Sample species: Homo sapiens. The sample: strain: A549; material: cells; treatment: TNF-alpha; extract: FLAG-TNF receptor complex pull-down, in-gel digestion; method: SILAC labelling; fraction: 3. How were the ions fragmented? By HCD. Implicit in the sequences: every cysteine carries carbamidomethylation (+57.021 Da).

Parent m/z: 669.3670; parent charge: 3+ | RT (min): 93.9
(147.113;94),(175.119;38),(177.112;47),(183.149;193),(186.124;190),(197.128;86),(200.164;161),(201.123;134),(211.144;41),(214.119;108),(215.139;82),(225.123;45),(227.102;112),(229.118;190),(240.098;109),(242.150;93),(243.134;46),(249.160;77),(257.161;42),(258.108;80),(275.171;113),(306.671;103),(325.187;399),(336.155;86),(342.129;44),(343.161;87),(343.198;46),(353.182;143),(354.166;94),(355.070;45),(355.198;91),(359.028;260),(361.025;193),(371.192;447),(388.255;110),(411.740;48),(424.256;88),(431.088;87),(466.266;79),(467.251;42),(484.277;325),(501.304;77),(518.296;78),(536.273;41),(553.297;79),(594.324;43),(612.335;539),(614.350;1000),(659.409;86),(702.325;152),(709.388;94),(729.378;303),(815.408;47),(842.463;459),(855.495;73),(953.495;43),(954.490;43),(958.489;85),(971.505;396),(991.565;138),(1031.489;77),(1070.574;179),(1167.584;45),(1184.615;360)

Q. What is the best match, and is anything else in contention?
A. (ac)-QSLLQPLNVEIDPEIQK
Estimated probability: 0.99
Other candidates: none

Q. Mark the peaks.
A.
y1	147.113
internal-PL-CO	183.149
internal-NV-CO	186.124
internal-SL	201.123
internal-PL	211.144
internal-NV	214.119
internal-EI-CO	215.139
internal-EI-H2O	225.123
internal-PE	227.102
internal-VE	229.118
b2-H2O	240.098
internal-LQ	242.150
internal-EI	243.134
y2-H2O	257.161
b2	258.108
y2	275.171
internal-PLN	325.187
internal-DPE	342.129
internal-NVE	343.161
a3	343.198
b3-H2O	353.182
b3-NH3	354.166
b3	371.192
y3	388.255
internal-PLNV	424.256
b4-H2O	466.266
b4-NH3	467.251
b4	484.277
internal-PLNVE	553.297
b5-H2O	594.324
b5	612.335
y5	614.350
b6	709.388
y6	729.378
y7	842.463
y8-H2O	953.495
y8	971.505
y9	1070.574
y10-NH3	1167.584
y10	1184.615

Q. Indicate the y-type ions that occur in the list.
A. y1, y2, y3, y5, y6, y7, y8, y9 and y10.

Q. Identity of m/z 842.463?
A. Assignment for m/z 842.463: y7, i.e. the last 7 residues (IDPEIQK), charge 1+.